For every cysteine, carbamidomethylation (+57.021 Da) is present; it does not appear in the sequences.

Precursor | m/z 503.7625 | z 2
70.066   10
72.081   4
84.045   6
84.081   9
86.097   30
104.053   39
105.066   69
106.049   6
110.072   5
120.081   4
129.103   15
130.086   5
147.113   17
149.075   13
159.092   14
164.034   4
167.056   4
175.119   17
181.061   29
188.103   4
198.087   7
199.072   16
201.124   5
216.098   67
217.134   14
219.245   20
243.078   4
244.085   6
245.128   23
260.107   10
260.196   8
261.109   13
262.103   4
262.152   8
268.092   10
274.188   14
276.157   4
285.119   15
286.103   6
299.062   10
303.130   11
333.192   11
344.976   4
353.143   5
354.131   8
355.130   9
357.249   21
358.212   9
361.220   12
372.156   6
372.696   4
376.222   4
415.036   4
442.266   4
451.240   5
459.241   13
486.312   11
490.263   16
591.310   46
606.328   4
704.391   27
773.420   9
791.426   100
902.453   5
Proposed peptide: SQSLTEVSR
Assignment confidence: 99%
Other possibilities: none in contention
Molecular formula: C40H71N13O17
Theoretical neutral mass: 1005.5091 Da
Mass error: +1.3 ppm
Matched intensity: 48%
Cleavages seen: 7 of 8
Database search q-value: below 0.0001
Residues the ladder does not order: S1-Q2
What each peak is: {"y_7": 791.426, "b_2": 216.098, "y_5": 591.310, "imm(L/I)": 86.097, "y_6": 704.391, "y_2-NH3": 245.128, "y_1": 175.119, "b_2-NH3": 199.072, "y_4": 490.263, "b_3-H2O": 285.119, "y_3": 361.220, "b_3": 303.130, "y_7-H2O": 773.420, "y_2": 262.152, "b_2-H2O": 198.087, "b_3-NH3": 286.103, "imm(E-H2O)": 84.045, "y_8-NH3": 902.453, "y_8-H2O^2": 451.240, "internal SL": 201.124, "a_2": 188.103, "imm(V)": 72.081}

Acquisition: Sampled organism(s): Drosophila melanogaster. Recorded for this sample: material: flight muscle. Protein cleavage by trypsin. The peptide ions were fragmented by HCD; the mass spectrometer was Q Exactive HF.